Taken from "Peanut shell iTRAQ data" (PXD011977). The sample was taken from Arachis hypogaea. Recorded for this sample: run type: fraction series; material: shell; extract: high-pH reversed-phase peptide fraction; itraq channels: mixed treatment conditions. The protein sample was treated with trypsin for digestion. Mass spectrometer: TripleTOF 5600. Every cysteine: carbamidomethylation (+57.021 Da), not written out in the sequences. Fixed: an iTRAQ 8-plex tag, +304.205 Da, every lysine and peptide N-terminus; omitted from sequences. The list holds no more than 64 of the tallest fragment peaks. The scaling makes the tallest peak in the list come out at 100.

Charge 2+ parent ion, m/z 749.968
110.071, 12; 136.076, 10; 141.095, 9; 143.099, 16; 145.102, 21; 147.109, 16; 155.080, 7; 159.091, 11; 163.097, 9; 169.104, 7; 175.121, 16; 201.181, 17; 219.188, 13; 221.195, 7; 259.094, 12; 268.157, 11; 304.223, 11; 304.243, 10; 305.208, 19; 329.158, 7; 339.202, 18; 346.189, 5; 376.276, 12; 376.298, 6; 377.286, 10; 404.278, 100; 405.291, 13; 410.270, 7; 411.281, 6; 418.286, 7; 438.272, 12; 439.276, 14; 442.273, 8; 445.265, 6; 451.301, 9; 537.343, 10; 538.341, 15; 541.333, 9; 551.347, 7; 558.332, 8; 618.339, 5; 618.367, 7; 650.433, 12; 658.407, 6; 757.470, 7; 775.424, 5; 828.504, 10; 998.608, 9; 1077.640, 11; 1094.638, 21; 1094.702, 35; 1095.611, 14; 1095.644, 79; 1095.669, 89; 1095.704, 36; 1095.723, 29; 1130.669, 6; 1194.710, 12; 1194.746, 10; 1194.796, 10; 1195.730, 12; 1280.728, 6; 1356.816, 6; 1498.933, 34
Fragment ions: -
Leading candidate: unassigned